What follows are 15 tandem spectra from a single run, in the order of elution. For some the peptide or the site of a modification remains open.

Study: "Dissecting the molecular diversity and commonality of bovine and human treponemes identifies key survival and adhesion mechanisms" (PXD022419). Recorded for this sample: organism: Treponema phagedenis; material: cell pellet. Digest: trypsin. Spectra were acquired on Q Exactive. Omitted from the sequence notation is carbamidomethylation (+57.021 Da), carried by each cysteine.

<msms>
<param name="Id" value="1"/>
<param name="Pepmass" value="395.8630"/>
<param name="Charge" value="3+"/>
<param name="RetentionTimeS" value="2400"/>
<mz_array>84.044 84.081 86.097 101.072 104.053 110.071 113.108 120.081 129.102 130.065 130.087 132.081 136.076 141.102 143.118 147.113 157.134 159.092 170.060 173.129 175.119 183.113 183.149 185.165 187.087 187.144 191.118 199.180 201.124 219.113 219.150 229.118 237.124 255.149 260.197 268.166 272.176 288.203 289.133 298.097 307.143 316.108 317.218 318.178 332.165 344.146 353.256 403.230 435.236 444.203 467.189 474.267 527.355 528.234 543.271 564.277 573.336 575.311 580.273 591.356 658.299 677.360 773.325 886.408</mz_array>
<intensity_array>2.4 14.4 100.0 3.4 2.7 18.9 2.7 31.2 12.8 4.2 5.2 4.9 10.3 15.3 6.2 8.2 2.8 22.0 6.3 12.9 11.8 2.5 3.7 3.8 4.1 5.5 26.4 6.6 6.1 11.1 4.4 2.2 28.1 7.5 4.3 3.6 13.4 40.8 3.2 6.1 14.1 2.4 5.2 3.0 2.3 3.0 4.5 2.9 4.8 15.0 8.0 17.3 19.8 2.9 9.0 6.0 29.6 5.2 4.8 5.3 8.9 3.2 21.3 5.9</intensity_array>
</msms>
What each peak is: {"y1 +K": 147.113, "y2 +C": 307.143, "y3 +H": 444.203, "y4 +V": 543.271, "y1-H2O": 129.102, "y1-NH3": 130.087, "y2-H2O": 289.133, "imm. K-NH3": 84.081, "imm. L/I": 86.097, "imm. H": 110.071}
Best candidate: ATDGNLAVHCK
Estimated confidence: 60%
Measured neutral mass: 1184.567 Da

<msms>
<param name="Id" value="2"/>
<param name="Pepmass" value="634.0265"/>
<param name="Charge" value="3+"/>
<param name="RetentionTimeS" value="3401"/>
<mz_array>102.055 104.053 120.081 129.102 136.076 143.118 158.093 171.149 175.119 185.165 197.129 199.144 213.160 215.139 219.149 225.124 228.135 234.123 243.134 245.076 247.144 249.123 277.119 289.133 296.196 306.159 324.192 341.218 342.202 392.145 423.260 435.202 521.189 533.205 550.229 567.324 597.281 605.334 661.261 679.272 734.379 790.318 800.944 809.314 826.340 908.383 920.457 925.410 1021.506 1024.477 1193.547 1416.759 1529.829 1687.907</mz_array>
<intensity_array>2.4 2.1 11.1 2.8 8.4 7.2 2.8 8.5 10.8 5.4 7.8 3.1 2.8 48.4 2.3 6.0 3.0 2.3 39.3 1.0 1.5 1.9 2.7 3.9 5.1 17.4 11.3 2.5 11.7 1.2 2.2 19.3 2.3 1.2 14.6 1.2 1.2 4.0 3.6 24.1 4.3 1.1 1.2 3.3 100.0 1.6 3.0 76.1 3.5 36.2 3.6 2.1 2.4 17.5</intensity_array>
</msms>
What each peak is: {"y1 +R": 175.119, "y9^2": 567.324, "y12 +APD": 1416.759, "y14^2 +AI": 800.944, "y15 +S": 1687.907, "b2 +IV": 213.160, "y1-NH3": 158.093, "a2": 185.165, "imm. E": 102.055, "imm. F": 120.081}
Best candidate: IVSAIAPDRLESINFVR
Estimated confidence: 55%
Measured neutral mass: 1899.058 Da
Another precursor seems to contribute: ELVVFEDEMR/2 at m/z 633.81, with b2 243.134, y2 306.159, b3 342.202, y3 435.202, y4 550.229, y5 679.272, y6 826.340, y7 925.410, y8 1024.477

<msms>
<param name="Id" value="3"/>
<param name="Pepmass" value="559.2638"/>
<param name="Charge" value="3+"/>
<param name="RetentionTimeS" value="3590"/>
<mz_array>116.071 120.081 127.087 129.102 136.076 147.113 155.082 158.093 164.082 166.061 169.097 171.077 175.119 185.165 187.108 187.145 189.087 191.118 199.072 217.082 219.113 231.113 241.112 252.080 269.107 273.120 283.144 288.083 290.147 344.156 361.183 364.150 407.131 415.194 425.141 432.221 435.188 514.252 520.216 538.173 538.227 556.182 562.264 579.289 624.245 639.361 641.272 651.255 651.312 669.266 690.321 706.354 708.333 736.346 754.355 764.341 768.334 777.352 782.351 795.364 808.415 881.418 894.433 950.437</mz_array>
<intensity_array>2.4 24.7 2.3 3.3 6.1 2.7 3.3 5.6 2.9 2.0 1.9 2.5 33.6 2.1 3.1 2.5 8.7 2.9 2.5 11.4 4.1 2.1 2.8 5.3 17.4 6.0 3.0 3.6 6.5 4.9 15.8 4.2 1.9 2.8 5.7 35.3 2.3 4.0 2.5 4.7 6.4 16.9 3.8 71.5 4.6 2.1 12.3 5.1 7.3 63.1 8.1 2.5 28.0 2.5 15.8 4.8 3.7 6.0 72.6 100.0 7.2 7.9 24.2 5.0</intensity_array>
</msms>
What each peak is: no assignments
Best candidate: unassigned
Measured neutral mass: 1674.770 Da

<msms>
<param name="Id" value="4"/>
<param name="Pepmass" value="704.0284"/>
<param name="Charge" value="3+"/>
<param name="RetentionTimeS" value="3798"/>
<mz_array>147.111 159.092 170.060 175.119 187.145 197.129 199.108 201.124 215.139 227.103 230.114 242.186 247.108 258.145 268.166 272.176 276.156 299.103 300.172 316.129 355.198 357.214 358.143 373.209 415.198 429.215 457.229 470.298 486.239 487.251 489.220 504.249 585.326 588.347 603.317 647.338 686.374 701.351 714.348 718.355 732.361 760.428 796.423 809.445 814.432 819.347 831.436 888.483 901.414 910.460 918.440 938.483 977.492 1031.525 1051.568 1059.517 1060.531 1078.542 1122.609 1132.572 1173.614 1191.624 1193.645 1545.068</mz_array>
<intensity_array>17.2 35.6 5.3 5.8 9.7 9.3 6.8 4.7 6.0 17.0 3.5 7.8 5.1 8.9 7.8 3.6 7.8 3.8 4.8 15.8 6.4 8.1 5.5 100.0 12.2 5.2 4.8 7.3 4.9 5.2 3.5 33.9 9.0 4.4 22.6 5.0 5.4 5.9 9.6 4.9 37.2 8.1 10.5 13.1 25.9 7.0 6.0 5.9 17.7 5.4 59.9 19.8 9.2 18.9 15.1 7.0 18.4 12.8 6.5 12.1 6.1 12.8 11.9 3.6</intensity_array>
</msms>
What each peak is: {"y1 +K": 147.111, "y2 +E": 276.156, "y3 +P": 373.209, "y4 +M": 504.249, "y5 +V": 603.317, "y6 +E": 732.361, "y7 +W": 918.440, "y8 +L": 1031.525, "y9 +T": 1132.572, "b2 +IK": 242.186, "b4 +ID": 470.298, "b5 +D": 585.326, "b6 +T": 686.374, "b7 +Q": 814.432, "b8 +Y": 977.492, "b9 +T": 1078.542, "b10 +L": 1191.624, "y2-H2O": 258.145, "y3-H2O": 355.198, "y4-H2O": 486.239, "y6-H2O": 714.348, "y7-NH3": 901.414, "b7-H2O": 796.423, "b9-H2O": 1060.531, "b10-H2O": 1173.614, "int TL-CO": 187.145, "int TL-H2O": 197.129, "int PE-CO": 199.108, "int TL": 215.139, "int PE": 227.103, "int TQ": 230.114, "int LW-CO": 272.176, "int LW": 300.172, "int WE": 316.129, "int KID": 357.214, "int MPE": 358.143, "int WEV": 415.198, "int LWE": 429.215, "imm. W": 159.092}
Best candidate: IKIDDTQYTLWEVMPEK at M+1
Estimated confidence: 90%
Formula: C96H149N21O30S
Monoisotopic mass: 2108.0500 Da
Measured neutral mass: 2109.063 Da (M+1 peak)

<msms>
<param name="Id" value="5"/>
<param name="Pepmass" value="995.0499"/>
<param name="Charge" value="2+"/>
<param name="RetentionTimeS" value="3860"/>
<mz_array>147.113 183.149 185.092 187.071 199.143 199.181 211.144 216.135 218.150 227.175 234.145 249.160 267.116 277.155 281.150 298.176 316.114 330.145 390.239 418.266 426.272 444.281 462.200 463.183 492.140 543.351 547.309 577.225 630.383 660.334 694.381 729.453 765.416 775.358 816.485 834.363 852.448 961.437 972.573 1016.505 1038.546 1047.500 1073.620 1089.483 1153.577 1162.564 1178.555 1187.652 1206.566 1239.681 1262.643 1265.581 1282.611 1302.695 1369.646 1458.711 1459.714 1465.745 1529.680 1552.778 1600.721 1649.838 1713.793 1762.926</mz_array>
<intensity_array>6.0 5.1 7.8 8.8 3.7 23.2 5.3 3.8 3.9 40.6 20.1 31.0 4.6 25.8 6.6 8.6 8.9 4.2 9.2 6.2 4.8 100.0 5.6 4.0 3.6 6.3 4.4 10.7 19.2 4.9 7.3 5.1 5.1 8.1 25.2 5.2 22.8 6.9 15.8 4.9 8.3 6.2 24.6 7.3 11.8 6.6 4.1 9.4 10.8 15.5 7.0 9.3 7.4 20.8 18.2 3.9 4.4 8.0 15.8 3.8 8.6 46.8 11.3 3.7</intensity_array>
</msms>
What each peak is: no assignments
Best candidate: no peptide assigned
Measured neutral mass: 1988.085 Da
Seems to contain ions of: YILACSEDSVSAFESIAK/2 at m/z 995.48, with y1 147.113, y2 218.150, b2 277.155, b3 390.239, y4 418.266, y5 547.309, y6 694.381, y7 765.416, y8 852.448, y10 1038.546, y11 1153.577, y12 1282.611, y13 1369.646, y14 1529.680, y15 1600.721, y16 1713.793

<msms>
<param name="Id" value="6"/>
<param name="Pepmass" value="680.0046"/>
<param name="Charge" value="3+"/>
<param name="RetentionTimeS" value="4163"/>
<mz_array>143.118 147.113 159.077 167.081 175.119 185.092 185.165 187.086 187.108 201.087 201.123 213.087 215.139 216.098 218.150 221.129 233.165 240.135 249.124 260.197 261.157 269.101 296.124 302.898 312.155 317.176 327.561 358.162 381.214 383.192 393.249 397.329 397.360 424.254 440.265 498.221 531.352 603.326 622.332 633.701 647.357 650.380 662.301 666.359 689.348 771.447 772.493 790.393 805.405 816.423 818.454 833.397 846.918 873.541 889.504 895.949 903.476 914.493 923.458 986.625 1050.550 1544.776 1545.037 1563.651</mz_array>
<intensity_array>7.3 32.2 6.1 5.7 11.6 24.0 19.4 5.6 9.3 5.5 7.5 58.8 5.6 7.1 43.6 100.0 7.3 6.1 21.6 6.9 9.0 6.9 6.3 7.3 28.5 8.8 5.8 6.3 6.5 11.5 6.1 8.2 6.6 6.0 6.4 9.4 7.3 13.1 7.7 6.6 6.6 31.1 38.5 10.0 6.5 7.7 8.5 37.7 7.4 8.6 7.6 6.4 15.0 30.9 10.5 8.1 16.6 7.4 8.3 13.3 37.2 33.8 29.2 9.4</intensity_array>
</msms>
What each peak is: {"y1 +K": 147.113, "y2 +A": 218.150, "y6": 662.301, "y7 +K": 790.393, "y8 +L": 903.476, "y9 +F": 1050.550, "y15^2": 846.918, "b2 +TF": 249.124, "y2-NH3": 201.123, "a2": 221.129, "int PDV": 312.155, "int DEL": 358.162, "int PDVA": 383.192, "int PDVAD": 498.221}
Best candidate: TFPDVADELFLKAEEDAK
Estimated confidence: 90%
Formula: C92H140N20O32
Monoisotopic mass: 2036.9943 Da
Error: -1.1 ppm
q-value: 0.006
Measured neutral mass: 2036.992 Da

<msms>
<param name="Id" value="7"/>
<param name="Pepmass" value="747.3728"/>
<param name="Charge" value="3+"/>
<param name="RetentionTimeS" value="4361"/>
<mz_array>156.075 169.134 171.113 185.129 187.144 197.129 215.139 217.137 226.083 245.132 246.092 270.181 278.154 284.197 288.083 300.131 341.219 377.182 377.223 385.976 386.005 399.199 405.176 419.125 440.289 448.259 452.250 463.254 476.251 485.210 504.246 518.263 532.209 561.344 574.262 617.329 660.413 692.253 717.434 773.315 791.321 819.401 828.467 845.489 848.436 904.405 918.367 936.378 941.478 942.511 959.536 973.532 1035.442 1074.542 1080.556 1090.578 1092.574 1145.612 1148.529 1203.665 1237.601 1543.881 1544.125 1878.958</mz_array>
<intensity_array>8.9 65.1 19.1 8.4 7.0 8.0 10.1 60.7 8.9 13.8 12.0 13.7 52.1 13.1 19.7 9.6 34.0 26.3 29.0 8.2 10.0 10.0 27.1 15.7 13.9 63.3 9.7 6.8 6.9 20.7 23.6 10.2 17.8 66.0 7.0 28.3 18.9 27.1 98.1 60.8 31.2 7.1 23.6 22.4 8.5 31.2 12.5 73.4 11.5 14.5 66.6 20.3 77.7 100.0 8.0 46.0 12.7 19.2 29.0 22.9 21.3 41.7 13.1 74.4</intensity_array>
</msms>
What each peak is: {"y6": 848.436, "y8 +PE": 1074.542, "y9 +Y": 1237.601, "b2 +AV": 171.113, "b5 +AFD": 504.246, "b6 +I": 617.329, "a5": 476.251}
Best candidate: AVAFDIDGTLYPEEHFFLR
Estimated confidence: 85%
Formula: C106H150N24O30
Monoisotopic mass: 2239.0950 Da
Error: +0.7 ppm
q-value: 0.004
Measured neutral mass: 2239.097 Da

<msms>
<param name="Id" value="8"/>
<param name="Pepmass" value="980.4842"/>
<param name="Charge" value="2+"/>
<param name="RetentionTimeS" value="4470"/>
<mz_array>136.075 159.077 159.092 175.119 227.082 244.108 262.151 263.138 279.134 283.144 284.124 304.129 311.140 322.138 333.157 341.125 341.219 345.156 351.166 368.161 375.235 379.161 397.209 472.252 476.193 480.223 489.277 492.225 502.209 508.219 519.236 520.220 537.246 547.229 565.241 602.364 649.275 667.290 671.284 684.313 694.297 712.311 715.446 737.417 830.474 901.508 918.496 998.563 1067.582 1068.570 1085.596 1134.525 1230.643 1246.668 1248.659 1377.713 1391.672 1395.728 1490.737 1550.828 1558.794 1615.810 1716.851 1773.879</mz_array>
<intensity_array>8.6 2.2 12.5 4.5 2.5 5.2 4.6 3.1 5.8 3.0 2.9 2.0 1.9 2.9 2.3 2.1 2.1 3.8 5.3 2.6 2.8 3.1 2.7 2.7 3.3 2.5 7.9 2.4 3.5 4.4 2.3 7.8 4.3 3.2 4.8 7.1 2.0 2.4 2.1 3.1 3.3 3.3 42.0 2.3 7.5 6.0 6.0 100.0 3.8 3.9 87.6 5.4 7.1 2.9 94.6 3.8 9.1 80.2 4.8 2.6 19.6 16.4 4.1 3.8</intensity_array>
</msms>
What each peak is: no assignments
Best candidate: none found
Measured neutral mass: 1958.954 Da

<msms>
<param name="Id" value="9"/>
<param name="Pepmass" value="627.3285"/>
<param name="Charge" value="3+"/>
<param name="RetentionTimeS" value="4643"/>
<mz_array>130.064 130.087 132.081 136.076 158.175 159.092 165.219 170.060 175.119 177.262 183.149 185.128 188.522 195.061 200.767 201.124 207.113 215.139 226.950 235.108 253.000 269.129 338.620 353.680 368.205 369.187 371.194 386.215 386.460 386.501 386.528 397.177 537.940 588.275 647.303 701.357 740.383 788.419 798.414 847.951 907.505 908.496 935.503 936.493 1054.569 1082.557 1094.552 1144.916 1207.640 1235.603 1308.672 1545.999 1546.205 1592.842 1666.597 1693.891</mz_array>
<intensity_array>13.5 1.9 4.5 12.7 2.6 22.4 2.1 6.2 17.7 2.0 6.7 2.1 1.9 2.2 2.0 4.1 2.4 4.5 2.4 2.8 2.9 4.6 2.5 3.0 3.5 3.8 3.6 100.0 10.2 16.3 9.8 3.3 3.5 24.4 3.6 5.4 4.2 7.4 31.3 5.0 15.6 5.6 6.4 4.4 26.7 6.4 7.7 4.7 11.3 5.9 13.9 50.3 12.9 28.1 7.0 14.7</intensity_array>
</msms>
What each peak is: no assignments
Best candidate: unknown
Measured neutral mass: 1878.964 Da

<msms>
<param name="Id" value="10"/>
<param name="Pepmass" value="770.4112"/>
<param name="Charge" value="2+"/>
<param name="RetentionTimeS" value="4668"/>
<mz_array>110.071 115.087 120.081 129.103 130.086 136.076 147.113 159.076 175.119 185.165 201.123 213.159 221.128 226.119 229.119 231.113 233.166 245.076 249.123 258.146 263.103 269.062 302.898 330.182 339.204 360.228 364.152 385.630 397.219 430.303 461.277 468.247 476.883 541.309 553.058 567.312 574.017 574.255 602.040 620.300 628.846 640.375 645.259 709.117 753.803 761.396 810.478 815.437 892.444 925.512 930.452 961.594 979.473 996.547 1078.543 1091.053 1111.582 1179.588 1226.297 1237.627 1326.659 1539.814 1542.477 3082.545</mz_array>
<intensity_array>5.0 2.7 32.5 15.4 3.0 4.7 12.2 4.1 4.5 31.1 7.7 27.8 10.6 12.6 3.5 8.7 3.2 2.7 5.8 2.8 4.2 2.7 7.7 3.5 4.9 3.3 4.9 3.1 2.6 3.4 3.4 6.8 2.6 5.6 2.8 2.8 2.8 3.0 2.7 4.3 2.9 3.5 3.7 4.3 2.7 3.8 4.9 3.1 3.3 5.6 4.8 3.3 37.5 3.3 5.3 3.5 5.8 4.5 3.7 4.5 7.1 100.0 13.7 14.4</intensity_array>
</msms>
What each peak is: no assignments
Best candidate: unidentified
Measured neutral mass: 1538.808 Da

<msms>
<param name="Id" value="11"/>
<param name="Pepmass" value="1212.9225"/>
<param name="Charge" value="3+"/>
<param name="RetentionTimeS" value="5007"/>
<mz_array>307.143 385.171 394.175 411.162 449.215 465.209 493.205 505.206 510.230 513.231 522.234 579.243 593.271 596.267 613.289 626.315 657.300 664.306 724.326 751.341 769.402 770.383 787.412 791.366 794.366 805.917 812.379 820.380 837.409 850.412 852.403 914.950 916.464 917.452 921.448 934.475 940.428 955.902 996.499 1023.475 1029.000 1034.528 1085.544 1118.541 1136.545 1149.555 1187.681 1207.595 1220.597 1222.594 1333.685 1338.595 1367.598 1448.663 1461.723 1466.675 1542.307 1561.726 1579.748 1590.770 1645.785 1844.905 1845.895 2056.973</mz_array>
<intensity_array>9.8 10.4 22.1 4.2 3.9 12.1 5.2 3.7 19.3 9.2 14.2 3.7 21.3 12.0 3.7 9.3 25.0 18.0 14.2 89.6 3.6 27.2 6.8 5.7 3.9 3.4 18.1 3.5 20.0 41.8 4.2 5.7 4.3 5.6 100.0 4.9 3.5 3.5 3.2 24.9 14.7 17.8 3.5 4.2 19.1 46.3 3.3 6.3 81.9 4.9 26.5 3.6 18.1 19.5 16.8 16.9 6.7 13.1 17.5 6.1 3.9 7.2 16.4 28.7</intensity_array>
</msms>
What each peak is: no assignments
Best candidate: none found
Measured neutral mass: 3635.746 Da
Seems to contain ions of: QGANGVFIFSDCAVIPNPSAEQLADIAVSAAQSCK/3 at m/z 1212.59, with y2 307.143, y3 394.175, y4 522.234, y5 593.271, y6 664.306, y7 751.341, b8 787.412, y8 850.412, y9 921.448, b9 934.475, y10 1034.528, y11 1149.555, y12 1220.597, y13 1333.685, b13 1367.598, b14 1466.675, b15 1579.748, y15 1590.770, y18 1845.895

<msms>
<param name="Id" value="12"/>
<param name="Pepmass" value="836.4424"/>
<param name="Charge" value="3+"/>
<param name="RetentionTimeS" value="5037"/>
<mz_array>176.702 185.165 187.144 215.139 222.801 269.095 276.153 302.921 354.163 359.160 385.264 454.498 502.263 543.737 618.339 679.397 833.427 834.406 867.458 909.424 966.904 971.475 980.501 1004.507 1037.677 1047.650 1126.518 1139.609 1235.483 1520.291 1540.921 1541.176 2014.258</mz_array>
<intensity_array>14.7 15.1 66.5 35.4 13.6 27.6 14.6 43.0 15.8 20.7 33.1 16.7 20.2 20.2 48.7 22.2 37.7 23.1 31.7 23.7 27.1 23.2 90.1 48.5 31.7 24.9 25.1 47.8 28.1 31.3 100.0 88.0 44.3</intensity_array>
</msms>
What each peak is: no assignments
Best candidate: unknown
Measured neutral mass: 2506.305 Da

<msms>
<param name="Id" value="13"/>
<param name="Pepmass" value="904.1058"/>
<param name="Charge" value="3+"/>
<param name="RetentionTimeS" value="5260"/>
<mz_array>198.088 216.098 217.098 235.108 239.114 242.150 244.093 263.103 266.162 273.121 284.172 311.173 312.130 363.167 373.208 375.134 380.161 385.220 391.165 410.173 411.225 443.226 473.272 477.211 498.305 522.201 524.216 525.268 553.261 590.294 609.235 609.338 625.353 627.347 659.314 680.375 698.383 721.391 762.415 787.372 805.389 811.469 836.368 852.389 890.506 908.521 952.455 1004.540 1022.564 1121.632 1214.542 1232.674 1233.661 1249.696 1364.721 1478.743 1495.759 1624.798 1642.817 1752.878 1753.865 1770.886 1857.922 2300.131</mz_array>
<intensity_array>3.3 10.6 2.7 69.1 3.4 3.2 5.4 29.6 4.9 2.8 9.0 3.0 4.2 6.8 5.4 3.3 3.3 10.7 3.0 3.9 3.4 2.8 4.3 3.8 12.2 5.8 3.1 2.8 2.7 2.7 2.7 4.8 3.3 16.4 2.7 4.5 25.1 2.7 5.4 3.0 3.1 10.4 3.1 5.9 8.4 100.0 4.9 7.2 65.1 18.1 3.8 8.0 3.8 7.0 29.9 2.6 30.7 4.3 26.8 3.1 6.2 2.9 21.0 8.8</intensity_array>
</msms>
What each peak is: no assignments
Best candidate: no peptide assigned
Measured neutral mass: 2709.296 Da

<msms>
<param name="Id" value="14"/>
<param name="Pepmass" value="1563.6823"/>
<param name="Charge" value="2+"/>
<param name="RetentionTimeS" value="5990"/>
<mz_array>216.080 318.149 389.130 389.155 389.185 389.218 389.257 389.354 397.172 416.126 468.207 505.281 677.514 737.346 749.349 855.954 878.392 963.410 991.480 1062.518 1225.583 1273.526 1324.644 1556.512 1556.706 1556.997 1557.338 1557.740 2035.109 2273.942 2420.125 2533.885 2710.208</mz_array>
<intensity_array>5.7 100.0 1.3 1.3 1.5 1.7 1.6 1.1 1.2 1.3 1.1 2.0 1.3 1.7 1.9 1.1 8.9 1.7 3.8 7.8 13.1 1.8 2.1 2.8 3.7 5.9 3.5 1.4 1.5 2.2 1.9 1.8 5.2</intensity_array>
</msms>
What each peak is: no assignments
Best candidate: not identified
Measured neutral mass: 3125.350 Da

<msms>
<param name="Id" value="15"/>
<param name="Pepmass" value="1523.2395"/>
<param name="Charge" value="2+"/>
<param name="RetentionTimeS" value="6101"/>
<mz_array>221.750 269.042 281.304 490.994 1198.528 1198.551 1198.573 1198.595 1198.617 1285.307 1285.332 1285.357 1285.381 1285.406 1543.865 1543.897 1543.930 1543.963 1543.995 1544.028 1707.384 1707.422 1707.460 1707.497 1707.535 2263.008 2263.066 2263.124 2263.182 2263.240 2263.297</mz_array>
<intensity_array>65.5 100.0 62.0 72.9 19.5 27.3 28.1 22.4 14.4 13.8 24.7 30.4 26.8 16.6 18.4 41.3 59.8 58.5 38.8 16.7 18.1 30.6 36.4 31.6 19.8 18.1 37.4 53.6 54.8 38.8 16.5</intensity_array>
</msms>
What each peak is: no assignments
Best candidate: unidentified
Measured neutral mass: 3044.464 Da